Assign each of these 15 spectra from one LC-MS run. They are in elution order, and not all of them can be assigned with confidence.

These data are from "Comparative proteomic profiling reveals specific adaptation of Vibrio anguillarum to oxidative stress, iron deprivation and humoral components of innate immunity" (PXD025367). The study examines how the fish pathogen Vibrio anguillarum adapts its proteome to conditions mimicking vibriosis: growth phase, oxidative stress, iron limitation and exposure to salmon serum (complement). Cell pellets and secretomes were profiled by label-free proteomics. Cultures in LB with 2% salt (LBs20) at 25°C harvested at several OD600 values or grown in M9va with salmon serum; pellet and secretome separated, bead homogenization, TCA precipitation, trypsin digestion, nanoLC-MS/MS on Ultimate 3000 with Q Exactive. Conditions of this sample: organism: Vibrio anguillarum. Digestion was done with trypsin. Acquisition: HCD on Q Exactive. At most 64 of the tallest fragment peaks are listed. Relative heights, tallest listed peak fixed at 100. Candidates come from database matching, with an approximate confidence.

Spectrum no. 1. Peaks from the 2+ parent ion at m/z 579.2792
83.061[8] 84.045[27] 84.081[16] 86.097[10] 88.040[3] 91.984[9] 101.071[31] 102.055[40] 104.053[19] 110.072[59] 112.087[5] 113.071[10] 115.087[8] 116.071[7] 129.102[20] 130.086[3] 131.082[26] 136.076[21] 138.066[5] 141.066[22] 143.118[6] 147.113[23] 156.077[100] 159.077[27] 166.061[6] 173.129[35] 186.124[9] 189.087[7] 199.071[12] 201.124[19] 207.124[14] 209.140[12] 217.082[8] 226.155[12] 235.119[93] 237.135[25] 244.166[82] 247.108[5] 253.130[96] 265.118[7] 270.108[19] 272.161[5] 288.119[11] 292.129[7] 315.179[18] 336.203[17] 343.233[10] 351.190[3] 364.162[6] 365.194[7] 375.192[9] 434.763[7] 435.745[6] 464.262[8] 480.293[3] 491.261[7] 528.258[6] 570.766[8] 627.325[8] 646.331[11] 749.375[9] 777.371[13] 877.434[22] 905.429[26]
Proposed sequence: ASRPFSMQPH
ID confidence: 99%
Lower-ranked matches: n/a
Formula: C50H76N16O14S
Cleavage: one end was not made by the enzyme
Order taken from the database: A1-S2, P4-S6
Assignments: y_1 156.077, y_2 253.130, y_2-H2O 235.119, immonium H 110.072, immonium Q 101.071, b_2 159.077, immonium Q-NH3 84.045, a_2 131.082, b_8 905.429, b_2-H2O 141.066, a_8 877.434, immonium M 104.053, b_3 315.179, b_7 777.371, b_6 646.331, a_7 749.375, prec-NH3²⁺ 570.766, y_3-NH3 364.162, immonium R-NH3 112.087, y_1-H2O 138.066

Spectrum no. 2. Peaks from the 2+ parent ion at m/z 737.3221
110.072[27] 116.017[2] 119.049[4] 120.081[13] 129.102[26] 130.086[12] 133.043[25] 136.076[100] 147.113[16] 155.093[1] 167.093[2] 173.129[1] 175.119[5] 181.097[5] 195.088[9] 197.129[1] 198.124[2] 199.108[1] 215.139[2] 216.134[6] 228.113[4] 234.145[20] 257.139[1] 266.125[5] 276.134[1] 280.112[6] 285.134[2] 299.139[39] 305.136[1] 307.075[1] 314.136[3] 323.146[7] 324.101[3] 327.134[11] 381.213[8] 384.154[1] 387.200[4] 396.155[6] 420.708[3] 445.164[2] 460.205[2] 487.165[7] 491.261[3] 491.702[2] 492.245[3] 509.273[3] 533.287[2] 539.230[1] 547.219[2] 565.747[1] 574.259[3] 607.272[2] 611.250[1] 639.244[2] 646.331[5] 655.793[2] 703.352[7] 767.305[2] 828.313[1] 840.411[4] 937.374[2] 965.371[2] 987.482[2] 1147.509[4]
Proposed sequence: YYC[+57.0215]FHGHQFSK
ID confidence: 99%
Lower-ranked matches: n/a
Formula: C69H88N18O17S
Cleavage: one end was not made by the enzyme
Order taken from the database: none
Assignments: immonium Y 136.076, a_2 299.139, immonium H 110.072, y_1-H2O 129.102, immonium C(cam) 133.043, y_2 234.145, y_1 147.113, immonium F 120.081, y_1-NH3 130.086, b_2 327.134, int(HG) 195.088, y_3 381.213, b_3 487.165, y_6 703.352, int(GHQ) 323.146, y_2-H2O 216.134, int(HQ) 266.125, y_5 646.331, y_7 840.411, y_9 1147.509, y_7²⁺ 420.708, int(YC[+57.0215]) 324.101, y_4-H2O 491.261, y_4 509.273, y_4-NH3 492.245, y_9²⁺ 574.259, int(C[+57.0215]FH) 445.164, y_8 987.482, y_10²⁺ 655.793, b_8²⁺ 547.219, int(FH) 285.134, int(HGHQ) 460.205, b_7 965.371, a_7 937.374, int(HG-CO) 167.093, int(FH-CO) 257.139, b_6 828.313, y_9-NH3²⁺ 565.747, int(QF) 276.134

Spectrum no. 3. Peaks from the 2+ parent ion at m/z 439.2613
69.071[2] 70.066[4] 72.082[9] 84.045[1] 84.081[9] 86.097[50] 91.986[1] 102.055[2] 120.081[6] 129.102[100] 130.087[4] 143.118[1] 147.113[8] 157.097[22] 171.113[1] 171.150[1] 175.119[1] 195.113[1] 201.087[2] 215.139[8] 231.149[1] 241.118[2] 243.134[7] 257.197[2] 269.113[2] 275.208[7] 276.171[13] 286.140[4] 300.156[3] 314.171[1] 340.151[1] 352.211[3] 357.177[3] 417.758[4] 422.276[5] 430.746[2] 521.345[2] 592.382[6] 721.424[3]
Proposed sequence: [+43.0058]-IEAVFKK
ID confidence: 85%
Lower-ranked matches: something unlisted (15%)
Formula: C41H68N10O11
Order taken from the database: none
Assignments: a_1 129.102, immonium L/I 86.097, b_1 157.097, int(FK) 276.171, immonium K-NH3 84.081, immonium V 72.082, y_1 147.113, y_2 275.208, immonium F 120.081, y_5 592.382, y_3 422.276, y_1-NH3 130.087, b_2 286.140, int(EAV) 300.156, y_6 721.424, b_3 357.177, y_6-H2O²⁺ 352.211, immonium E 102.055, int(EA) 201.087, prec-NH3²⁺ 430.746, y_2-H2O 257.197, y_4 521.345, int(AV-CO) 143.118, int(AV) 171.113, immonium E-H2O 84.045

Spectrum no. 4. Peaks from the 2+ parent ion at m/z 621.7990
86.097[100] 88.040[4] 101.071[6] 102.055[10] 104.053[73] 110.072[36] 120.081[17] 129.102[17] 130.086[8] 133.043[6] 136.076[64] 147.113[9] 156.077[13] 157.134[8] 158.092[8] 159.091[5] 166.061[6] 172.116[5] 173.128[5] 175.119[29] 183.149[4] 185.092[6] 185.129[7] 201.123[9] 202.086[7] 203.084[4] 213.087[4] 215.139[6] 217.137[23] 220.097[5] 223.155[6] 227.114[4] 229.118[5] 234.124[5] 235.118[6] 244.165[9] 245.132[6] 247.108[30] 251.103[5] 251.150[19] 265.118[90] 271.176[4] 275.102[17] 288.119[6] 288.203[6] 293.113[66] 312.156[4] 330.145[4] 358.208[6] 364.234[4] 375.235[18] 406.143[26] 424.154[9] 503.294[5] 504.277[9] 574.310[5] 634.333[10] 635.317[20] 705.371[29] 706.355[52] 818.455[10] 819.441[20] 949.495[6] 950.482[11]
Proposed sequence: EYMIAMQ[+0.9840]SLR
ID confidence: 95%
Lower-ranked matches: n/a
Formula: C53H87N13O17S2
Order taken from the database: E1-Y2
Assignments: immonium L/I 86.097, a_2 265.118, immonium M 104.053, b_2 293.113, immonium Y 136.076, y_6 706.355, y_1 175.119, b_3-H2O 406.143, int(MI-CO) 217.137, y_5 635.317, y_7 819.441, y_3 375.235, b_2-H2O 275.102, y_8 950.482, a_1 102.055, int(SL) 201.123, y_4 504.277, b_3 424.154, int(IA-CO) 157.134, y_1-NH3 158.092, int(IA) 185.129, y_3-NH3 358.208, y_2 288.203, int(MI) 245.132, int(SL-CO) 173.128, int(AM) 203.084, y_2-NH3 271.176

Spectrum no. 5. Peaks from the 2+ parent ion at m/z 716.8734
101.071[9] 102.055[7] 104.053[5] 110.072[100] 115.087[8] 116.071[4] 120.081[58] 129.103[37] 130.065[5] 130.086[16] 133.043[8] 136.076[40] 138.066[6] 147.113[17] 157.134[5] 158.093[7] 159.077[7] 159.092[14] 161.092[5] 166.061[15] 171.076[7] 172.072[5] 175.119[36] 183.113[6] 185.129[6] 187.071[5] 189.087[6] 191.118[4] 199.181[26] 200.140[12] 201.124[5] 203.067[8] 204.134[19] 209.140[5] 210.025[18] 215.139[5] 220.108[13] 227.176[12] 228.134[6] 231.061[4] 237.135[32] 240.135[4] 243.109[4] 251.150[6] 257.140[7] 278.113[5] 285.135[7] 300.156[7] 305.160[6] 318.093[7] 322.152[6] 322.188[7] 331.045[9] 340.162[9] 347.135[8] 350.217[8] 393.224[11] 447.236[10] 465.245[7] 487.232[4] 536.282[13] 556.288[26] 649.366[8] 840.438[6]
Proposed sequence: TTHFLMGVVGWGK
ID confidence: 70%
Lower-ranked matches: something unlisted (30%)
Assignments: immonium H 110.072, immonium F 120.081, y_1-H2O 129.103, y_2 204.134, y_1 147.113, y_1-NH3 130.086, immonium W 159.092, y_4 447.236, b_3 340.162, y_9-NH3²⁺ 465.245, b_3-H2O 322.152, immonium M 104.053, b_4 487.232

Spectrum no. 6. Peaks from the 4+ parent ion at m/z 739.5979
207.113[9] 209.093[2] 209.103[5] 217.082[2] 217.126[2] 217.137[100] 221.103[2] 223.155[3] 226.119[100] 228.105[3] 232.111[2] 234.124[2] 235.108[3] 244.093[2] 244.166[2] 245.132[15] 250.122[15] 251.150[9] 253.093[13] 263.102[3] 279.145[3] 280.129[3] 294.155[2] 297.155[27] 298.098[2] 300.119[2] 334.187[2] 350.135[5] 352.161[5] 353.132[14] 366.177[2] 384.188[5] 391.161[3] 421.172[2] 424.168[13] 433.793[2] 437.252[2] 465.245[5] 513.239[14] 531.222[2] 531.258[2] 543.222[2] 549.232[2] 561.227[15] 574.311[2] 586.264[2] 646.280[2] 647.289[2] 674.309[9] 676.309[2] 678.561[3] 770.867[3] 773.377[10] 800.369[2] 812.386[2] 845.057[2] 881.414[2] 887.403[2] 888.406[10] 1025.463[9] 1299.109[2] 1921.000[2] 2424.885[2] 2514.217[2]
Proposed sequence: IMPQASFDQLHM[+15.9949]VSETVHDVLHACCK
ID confidence: 90%
Lower-ranked matches: n/a
Formula: C126H199N35O39S4
Order taken from the database: I1-M2, P3-M12, V13-V17, C25-K26
Assignments: a_2 217.137, int(PQ) 226.119, int(PQA) 297.155, y_5 561.227, y_2 250.122, b_2 245.132, y_3 353.132, y_9²⁺ 513.239, y_4 424.168, int(HD) 253.093, y_8 888.406, y_7 773.377, int(SF-CO) 207.113, y_6 674.309, y_9 1025.463, int(LH) 251.150, int(PQAS) 384.188, int(SFD) 350.135, int(HA) 209.103, int(VHD) 352.161, int(HDVL) 465.245, y_24⁴⁺ 678.561, int(SF) 235.108, int(FD) 263.102, int(LH-CO) 223.155, int(FDQ) 391.161, y_14²⁺ 770.867, y_2-H2O 232.111, int(PQASF) 531.258, int(ASFD) 421.172, int(PQASFD) 646.280, int(DQ) 244.093, int(SE) 217.082

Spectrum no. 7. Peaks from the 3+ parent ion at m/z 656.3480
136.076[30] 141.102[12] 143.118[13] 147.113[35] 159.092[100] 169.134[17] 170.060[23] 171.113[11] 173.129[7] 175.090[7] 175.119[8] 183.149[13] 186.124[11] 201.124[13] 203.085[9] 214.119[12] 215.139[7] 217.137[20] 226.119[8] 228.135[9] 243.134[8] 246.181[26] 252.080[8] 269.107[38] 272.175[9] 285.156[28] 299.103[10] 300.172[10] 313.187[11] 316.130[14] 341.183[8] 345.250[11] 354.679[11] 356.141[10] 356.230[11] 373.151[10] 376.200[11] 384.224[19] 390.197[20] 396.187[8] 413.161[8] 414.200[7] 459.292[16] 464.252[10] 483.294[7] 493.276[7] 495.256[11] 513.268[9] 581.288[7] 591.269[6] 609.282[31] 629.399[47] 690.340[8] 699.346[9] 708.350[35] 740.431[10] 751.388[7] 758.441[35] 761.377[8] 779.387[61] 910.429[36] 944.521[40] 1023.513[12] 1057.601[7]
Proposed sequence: MHSGPVVAMIWEGLNVVK
ID confidence: 99%
Lower-ranked matches: n/a
Formula: C89H143N23O23S2
Cleavage: one end was not made by the enzyme
Order taken from the database: M1-H2, P5-V6, G13-L14
Assignments: immonium W 159.092, b_8 779.387, y_6 629.399, y_8 944.521, b_2 269.107, b_9 910.429, y_1 147.113, b_7 708.350, y_7 758.441, b_6 609.282, int(GLN) 285.156, y_2 246.181, b_8²⁺ 390.197, int(GLNV) 384.224, y_4 459.292, int(WE) 316.130, int(VA-CO) 143.118, int(NV) 214.119, b_10 1023.513, b_7²⁺ 354.679, int(VA) 171.113, int(NVV) 313.187, int(NV-CO) 186.124, y_3 345.250, b_3 356.141, int(WEG) 373.151, y_7-H2O 740.431, y_8-NH3²⁺ 464.252, int(IW) 300.172, int(LN) 228.135, int(AM) 203.085, int(IW-CO) 272.175, b_4 413.161, b_7-H2O 690.340, b_8-H2O 761.377, int(SGPV) 341.183, a_8 751.388, y_9 1057.601, int(EGLN) 414.200, a_6 581.288, y_3²⁺ 173.129, int(AM-CO) 175.090, b_6-H2O 591.269

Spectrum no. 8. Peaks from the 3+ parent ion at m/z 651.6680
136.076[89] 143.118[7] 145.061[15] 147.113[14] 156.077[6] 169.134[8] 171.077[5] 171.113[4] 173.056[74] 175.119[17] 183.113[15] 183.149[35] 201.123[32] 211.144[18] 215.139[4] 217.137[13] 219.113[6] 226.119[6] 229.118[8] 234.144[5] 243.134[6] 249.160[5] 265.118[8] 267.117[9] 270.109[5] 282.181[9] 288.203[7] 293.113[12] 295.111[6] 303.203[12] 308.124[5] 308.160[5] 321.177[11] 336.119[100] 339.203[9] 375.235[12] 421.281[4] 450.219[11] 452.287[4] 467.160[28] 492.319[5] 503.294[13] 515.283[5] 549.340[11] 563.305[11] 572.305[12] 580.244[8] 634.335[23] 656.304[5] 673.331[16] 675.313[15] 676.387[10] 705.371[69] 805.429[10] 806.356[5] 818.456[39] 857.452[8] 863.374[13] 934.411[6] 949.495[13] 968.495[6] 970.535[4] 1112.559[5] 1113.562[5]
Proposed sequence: EVPLPIAGIEAGMCGPDGVK
ID confidence: 90%
Lower-ranked matches: n/a
Formula: C85H141N21O27S2
Order taken from the database: E1-V2, P3-E10, P16-D17, G18-V19
Assignments: a_2 201.123, y_7 675.313, y_1 147.113, y_9 863.374, y_3 303.203, y_6 572.305, b_2 229.118, y_10 934.411, b_3-H2O 308.160, y_8 806.356, y_5 515.283

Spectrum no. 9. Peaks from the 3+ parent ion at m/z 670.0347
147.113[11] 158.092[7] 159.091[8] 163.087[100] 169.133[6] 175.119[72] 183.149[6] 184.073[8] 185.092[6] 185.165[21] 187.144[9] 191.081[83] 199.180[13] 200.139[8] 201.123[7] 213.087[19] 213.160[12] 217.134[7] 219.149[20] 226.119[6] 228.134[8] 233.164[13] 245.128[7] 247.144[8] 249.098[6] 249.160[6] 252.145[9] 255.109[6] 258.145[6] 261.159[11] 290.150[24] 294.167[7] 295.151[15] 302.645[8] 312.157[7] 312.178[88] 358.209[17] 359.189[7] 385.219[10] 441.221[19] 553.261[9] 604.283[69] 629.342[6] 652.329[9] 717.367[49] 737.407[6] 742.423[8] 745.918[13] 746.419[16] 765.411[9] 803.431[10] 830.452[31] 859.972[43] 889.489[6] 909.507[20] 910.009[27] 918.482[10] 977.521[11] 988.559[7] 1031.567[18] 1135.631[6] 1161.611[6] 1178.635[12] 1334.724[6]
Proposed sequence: [+43.0058]-FVIDRPFLFLIYEHR
ID confidence: 90%
Lower-ranked matches: n/a
Formula: C98H142N24O22
Order taken from the database: P6-F7
Assignments: a_1 163.087, y_2 312.178, b_1 191.081, y_1 175.119, y_4 604.283, y_5 717.367, y_13²⁺ 859.972, y_6 830.452, y_14²⁺+i 910.009, b_2 290.150, int(VI-CO) 185.165, y_14²⁺ 909.507, y_3 441.221, b_8 1031.567, y_11²⁺+i 746.419, y_2-NH3 295.151, y_11²⁺ 745.918, int(FL-CO) 233.164, int(VI) 213.160, b_9 1178.635, int(FL) 261.159, y_7 977.521, b_7 918.482, b_3-H2O 385.219, y_12²⁺ 803.431, y_4²⁺ 302.645, int(PF-CO) 217.134, y_1-NH3 158.092, y_5²⁺ 359.189, int(PF) 245.128, y_2-H2O 294.167, y_10 1334.724, b_9-NH3 1161.611, y_11-NH3²⁺ 737.407

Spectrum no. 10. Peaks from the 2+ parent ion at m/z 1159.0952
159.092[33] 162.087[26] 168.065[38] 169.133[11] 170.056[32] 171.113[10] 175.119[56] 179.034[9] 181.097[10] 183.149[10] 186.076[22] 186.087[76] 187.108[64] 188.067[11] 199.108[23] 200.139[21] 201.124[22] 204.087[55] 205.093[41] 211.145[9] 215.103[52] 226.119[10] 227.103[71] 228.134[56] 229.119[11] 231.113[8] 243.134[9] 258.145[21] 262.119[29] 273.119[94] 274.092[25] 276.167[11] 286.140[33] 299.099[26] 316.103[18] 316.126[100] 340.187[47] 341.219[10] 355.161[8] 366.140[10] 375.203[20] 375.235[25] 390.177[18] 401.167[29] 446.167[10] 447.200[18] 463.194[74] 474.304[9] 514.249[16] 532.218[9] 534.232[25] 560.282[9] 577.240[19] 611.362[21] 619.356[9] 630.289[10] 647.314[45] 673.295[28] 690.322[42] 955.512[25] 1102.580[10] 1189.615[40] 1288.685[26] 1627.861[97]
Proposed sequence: [+43.0058]-SGQFNLPEIVSFGTWHVVTR
ID confidence: 90%
Lower-ranked matches: n/a
Formula: C106H157N29O30
Order taken from the database: S1-G2, P7-I9, G13-W15
Assignments: b_3 316.126, y_14 1627.861, b_4 463.194, y_1 175.119, int(LPE) 340.187, b_6 690.322, y_10 1189.615, immonium W 159.092, b_2-H2O 170.056, b_6-NH3 673.295, b_3-NH3 299.099, y_11 1288.685, y_8 955.512, y_3 375.235, y_5 611.362, int(FNL) 375.203, b_5 577.240, int(GQFN) 447.200, int(QFN) 390.177, y_2 276.167, b_2 188.067, y_9 1102.580, b_4-NH3 446.167, y_4 474.304

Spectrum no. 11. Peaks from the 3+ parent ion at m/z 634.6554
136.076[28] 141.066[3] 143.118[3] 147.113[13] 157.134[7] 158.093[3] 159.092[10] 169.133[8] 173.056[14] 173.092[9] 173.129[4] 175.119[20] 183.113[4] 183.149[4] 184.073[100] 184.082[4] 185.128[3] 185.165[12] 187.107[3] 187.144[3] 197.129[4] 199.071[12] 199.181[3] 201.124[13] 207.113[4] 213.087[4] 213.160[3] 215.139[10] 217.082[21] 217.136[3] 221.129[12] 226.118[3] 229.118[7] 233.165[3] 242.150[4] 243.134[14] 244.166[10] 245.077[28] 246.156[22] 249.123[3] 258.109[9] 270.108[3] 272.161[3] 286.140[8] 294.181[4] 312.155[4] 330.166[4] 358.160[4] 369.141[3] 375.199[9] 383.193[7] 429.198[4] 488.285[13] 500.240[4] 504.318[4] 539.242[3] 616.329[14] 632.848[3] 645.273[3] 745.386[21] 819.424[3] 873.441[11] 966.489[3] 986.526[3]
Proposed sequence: N[+0.9840]EIASEISALQEQLEAR
ID confidence: 98%
Lower-ranked matches: n/a
Formula: C79H132N22O32
Order taken from the database: N1-E2, S5-E6, I7-A9, E12-Q13
Assignments: b_2 245.077, y_2 246.156, a_2 217.082, y_6 745.386, y_1 175.119, y_4 488.285, y_7 873.441, y_3 375.199, a_3 330.166, b_3 358.160, b_4 429.198, int(IAS) 272.161, y_8 986.526, b_6 645.273, y_1-NH3 158.093

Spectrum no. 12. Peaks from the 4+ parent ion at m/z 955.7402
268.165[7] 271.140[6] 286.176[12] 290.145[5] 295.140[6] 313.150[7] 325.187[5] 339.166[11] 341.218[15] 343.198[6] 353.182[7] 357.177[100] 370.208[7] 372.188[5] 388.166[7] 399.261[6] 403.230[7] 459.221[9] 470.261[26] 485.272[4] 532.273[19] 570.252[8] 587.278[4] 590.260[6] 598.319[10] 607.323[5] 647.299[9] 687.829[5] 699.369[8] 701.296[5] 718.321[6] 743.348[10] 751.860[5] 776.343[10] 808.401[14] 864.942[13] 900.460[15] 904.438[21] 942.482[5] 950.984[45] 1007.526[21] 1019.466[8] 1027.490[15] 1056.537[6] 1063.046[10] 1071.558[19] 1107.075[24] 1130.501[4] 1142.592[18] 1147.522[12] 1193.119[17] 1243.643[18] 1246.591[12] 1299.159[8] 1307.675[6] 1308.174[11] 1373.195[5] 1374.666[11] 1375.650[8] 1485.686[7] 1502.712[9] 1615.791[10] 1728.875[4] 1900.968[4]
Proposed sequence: DLQIQTTQQM[+15.9949]QTTAAQITALLQQVQDKEDEIDR via the M+3 peak
ID confidence: 90%
Lower-ranked matches: n/a
Formula: C158H266N46O61S
Order taken from the database: D1-Q3, T7-Q9, D32-R33
Assignments: b_3 357.177, y_16²⁺ 950.984, b_4 470.261, y_19²⁺ 1107.075, y_7 904.438, y_17²⁺ 1007.526, y_18²⁺ 1071.558, y_4 532.273, y_22²⁺ 1243.643, y_20²⁺ 1142.592, y_21²⁺ 1193.119, y_15²⁺ 900.460, y_13²⁺ 808.401, y_14²⁺ 864.942, y_9 1147.522, int(ITA) 286.176, y_10 1246.591, b_3-H2O 339.166, y_23²⁺+i 1308.174, y_6 776.343, y_13 1615.791, y_18-NH3²⁺ 1063.046, y_12-NH3²⁺ 743.348, b_5 598.319, y_12 1502.712, y_5 647.299, int(QTTQ) 459.221, y_8 1019.466, y_23-NH3²⁺ 1299.159, b_6 699.369, int(QIQ) 370.208, y_3 403.230, y_12-NH3 1485.686, int(ITA-H2O) 268.165, y_23²⁺ 1307.675, int(AAQ) 271.140, int(ITAL) 399.261, int(IQT) 343.198, b_9 1056.537, y_12²⁺ 751.860, y_2 290.145, y_11²⁺ 687.829, int(QDK) 372.188, int(IQT-H2O) 325.187, y_16 1900.968, y_9-NH3 1130.501, y_14 1728.875

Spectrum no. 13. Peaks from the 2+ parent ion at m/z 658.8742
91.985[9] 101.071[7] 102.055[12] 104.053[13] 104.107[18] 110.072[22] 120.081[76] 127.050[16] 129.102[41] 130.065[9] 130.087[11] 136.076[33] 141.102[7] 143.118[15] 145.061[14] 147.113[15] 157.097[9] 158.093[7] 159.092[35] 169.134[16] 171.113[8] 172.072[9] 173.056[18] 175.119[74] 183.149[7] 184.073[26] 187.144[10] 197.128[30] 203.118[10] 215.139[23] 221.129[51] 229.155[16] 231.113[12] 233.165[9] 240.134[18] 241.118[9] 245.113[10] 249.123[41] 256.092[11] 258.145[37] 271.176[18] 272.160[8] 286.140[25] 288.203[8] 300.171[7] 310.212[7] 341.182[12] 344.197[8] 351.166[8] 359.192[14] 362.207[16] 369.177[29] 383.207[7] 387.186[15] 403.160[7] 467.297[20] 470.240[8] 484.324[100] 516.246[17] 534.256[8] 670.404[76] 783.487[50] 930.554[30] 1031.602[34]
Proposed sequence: N[+0.9840]GITFLWPVLR
ID confidence: 98%
Lower-ranked matches: n/a
Formula: C64H97N15O15
Order taken from the database: N1-G2, P8-V9
Assignments: y_4 484.324, y_5 670.404, immonium F 120.081, y_1 175.119, int(TF-CO) 221.129, y_6 783.487, int(TF) 249.123, a_3 258.145, immonium W 159.092, y_8 1031.602, y_7 930.554, int(PV) 197.128, b_4-H2O 369.177, b_3 286.140, int(IT) 215.139, y_4-NH3 467.297, b_2 173.056, y_2-NH3 271.176, b_5-H2O 516.246, int(ITF) 362.207, int(PV-CO) 169.134, int(GI-CO) 143.118, b_4 387.186, a_2 145.061, a_4 359.192, int(TF-H2O) 231.113, int(IT-CO) 187.144, int(ITF-H2O) 344.197, int(GIT) 272.160, int(GI) 171.113, y_2 288.203, b_5 534.256, int(WPV) 383.207, int(LW) 300.171, int(PVL) 310.212, y_1-NH3 158.093

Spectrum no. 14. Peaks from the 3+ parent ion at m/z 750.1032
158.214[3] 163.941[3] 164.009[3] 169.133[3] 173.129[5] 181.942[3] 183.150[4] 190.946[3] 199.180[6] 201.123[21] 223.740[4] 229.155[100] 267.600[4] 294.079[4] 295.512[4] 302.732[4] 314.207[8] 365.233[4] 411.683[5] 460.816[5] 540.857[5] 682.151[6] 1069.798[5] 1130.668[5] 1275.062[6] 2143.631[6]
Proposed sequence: SLILVGLAQNLPDSTLGDLVPL
ID confidence: 60%
Lower-ranked matches: something unlisted (40%)
Assignments: y_2 229.155, b_2 201.123, b_3 314.207, a_2 173.129

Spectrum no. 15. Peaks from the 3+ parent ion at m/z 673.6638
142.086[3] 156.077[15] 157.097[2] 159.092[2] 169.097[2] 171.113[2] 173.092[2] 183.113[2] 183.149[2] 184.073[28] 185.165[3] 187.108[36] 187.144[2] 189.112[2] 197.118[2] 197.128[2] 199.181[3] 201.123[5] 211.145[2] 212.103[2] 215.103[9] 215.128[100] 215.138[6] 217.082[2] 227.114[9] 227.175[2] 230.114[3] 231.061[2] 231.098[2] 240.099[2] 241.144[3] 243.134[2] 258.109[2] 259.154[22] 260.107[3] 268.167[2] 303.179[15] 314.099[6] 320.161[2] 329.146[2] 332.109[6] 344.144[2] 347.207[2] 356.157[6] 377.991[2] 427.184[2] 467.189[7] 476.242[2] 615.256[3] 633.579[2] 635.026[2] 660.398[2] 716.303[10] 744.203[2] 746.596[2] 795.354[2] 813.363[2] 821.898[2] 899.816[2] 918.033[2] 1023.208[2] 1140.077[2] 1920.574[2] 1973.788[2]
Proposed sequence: DVDDTLTAFVLITMQEAH
ID confidence: 90%
Lower-ranked matches: n/a
Formula: C88H139N21O31S
Cleavage: one end was not made by the enzyme
Order taken from the database: D1-V2, D3-I12, M14-Q15
Assignments: a_2 187.108, y_1 156.077, y_6 716.303, y_2 227.114, b_2 215.103, y_4-NH3 467.189, y_3 356.157, int(DDT) 332.109, int(DDT-H2O) 314.099, y_5 615.256, b_8-H2O 813.363, int(TAF) 320.161, int(QEA) 329.146